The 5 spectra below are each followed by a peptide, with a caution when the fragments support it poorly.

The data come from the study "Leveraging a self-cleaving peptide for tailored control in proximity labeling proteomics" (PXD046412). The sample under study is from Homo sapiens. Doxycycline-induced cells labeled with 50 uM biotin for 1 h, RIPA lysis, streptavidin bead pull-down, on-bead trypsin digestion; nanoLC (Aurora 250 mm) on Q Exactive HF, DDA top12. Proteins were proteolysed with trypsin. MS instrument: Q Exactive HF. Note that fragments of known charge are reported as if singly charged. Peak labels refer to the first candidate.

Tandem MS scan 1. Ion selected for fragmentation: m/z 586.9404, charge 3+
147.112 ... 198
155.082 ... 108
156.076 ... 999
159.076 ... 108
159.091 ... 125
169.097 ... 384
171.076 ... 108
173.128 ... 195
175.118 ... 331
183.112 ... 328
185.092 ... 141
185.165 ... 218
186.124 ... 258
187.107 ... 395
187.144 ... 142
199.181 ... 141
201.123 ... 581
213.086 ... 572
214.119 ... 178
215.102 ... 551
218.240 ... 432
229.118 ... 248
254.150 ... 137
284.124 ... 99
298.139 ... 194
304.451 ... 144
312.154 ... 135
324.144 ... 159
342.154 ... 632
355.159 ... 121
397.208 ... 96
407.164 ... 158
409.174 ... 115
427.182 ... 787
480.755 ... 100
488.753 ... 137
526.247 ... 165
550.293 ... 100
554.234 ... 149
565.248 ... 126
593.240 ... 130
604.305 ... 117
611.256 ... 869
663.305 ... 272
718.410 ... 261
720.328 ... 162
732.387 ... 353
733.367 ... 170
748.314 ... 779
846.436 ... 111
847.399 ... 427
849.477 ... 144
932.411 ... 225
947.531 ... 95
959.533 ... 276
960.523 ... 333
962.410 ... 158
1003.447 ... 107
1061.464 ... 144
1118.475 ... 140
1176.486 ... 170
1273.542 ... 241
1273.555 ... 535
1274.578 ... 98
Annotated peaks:
  156.076 y1
  342.154 y2
  554.234 y4
  611.256 y5
  748.314 y6
  962.410 y8
  1273.555 y11
  215.102 b2
  324.144 y2-H2O
  593.240 y5-H2O
  397.208 b4-H2O
  187.107 a2
  284.124 int APD
  312.154 int PDV
  407.164 int HGPD
  427.182 int PDVD
  526.247 int PDVDV
  663.305 int PDVDVH
  159.091 imm W
Likeliest peptide: VDISAPDVDVHGPDWH
Conf.: very strong, 99%
Other candidates: none in contention
Molecular formula: C78H111N21O26
Taxon: Homo sapiens
Order not fixed by the main ion series: V1-D2, I3-A5, P6-V8, D9-V10, P13-D14

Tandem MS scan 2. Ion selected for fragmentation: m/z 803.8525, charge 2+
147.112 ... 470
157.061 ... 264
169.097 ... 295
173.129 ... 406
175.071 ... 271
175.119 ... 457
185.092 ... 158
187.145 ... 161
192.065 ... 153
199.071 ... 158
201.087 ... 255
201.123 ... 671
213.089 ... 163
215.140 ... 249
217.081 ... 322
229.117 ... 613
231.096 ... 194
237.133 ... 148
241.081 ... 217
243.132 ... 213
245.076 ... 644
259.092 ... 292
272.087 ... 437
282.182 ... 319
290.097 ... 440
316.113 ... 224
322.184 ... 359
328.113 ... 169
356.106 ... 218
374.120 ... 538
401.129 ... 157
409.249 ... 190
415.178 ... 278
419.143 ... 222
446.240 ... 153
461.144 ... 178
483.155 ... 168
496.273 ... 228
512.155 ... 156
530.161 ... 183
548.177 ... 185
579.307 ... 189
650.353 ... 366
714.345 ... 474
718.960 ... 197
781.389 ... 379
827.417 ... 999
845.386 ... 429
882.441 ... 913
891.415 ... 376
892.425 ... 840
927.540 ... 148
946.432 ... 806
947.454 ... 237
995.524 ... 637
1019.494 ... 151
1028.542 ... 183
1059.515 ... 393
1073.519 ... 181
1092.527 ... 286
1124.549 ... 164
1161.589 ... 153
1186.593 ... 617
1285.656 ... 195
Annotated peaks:
  147.112 y1
  409.249 y3
  496.273 y4
  714.345 y6
  845.386 y7
  946.432 y8
  1059.515 y9
  175.071 b2
  290.097 b3
  419.143 b4
  548.177 b5
  579.307 y5-CH4SO
  650.353 y6-CH4SO
  781.389 y7-CH4SO
  882.441 y8-CH4SO
  995.524 y9-CH4SO
  157.061 b2-H2O
  272.087 b3-H2O
  401.129 b4-H2O
  356.106 int DEE-H2O
  374.120 int DEE
Likeliest peptide: SSDEELTMAM(ox)SYVK
Conf.: very strong, 98%
Other candidates: none in contention
Molecular formula: C66H107N15O27S2
Taxon: Homo sapiens
Order not fixed by the main ion series: A9-M10, Y12-V13

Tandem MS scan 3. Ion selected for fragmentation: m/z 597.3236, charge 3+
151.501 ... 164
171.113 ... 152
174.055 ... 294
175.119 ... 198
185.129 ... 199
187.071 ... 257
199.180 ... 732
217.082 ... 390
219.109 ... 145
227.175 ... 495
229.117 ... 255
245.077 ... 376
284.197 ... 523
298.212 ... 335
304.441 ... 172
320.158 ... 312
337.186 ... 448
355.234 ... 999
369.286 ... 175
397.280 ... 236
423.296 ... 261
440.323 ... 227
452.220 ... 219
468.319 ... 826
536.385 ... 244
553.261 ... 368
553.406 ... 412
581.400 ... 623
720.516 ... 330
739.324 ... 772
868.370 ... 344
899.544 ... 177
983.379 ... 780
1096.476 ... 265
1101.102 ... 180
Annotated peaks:
  337.186 y2
  553.261 y4
  739.324 y6
  868.370 y7
  1096.476 y9
  227.175 b2
  284.197 b3
  397.280 b4
  581.400 b6
  320.158 y2-NH3
  199.180 a2
  369.286 a4
  553.406 a6
  171.113 int LG
  185.129 int LA
  187.071 int EG
  217.082 int TD
  229.117 int ID
  245.077 int DE
  298.212 int ILA
  355.234 int GILA
Likeliest peptide: ILGILALIDEGETDW(kyn)K
Conf.: strong, 90%
Other candidates: none in contention
Molecular formula: C81H132N18O27
Taxon: Homo sapiens
Order not fixed by the main ion series: L5-A6, I8-D9, G11-E12, T13-D14, W15-K16

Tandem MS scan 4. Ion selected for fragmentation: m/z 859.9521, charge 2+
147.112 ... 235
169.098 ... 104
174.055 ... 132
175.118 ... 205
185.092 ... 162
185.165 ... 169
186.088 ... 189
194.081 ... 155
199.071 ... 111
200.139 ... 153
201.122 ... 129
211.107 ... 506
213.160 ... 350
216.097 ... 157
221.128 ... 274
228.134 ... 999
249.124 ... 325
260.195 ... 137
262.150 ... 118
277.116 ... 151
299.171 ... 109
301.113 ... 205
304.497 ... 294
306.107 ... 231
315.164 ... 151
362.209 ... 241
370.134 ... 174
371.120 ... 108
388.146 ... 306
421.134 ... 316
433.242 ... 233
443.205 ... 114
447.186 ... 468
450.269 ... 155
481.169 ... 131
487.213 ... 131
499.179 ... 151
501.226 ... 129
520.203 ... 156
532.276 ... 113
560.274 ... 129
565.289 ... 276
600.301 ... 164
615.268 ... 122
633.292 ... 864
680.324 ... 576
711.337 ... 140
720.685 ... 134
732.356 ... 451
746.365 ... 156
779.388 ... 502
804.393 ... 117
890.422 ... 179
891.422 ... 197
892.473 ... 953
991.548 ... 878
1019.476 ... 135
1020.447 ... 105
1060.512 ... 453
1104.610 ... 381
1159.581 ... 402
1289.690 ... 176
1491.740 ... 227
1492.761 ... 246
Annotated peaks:
  147.112 y1
  260.195 y2
  450.269 y3
  565.289 y4
  680.324 y5
  779.388 y6
  892.473 y7
  991.548 y8
  1104.610 y9
  1289.690 y11
  1491.740 y13
  228.134 b2
  315.164 b3
  487.213 b5
  615.268 b6
  433.242 y3-NH3
  211.107 b2-NH3
  711.337 b7-NH3
  200.139 a2
  185.165 int IV-CO
  186.088 int GQ
  213.160 int IV
  216.097 int QS
  299.171 int GQI
  301.113 int DGQ
  306.107 int DW(kyn)
  388.146 int QSDG
  421.134 int DDW(kyn)
  520.203 int VDDW(kyn)
Likeliest peptide: VQSDGQIVLVDDW(kyn)IK
Conf.: strong, 90%
Other candidates: none in contention
Molecular formula: C76H123N19O26
Taxon: Homo sapiens
Order not fixed by the main ion series: V1-Q2

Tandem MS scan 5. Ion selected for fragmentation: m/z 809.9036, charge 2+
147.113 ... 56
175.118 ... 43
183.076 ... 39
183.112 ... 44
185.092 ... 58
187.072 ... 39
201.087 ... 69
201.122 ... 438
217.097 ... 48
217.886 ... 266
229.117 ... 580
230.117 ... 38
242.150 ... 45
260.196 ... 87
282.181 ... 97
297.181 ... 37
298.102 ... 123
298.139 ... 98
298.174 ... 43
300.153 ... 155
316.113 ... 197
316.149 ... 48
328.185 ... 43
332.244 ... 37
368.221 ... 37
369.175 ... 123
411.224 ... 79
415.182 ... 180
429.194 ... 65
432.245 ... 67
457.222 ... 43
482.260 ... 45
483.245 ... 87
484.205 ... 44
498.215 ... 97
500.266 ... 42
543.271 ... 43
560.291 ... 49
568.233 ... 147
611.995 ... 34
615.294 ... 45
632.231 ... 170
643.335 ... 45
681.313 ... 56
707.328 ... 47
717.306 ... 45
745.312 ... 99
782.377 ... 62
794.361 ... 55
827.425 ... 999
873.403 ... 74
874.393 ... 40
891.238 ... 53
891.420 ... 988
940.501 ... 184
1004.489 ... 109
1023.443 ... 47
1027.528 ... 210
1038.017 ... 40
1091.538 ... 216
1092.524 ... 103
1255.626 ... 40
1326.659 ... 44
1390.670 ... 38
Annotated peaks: -
Likeliest peptide: not identified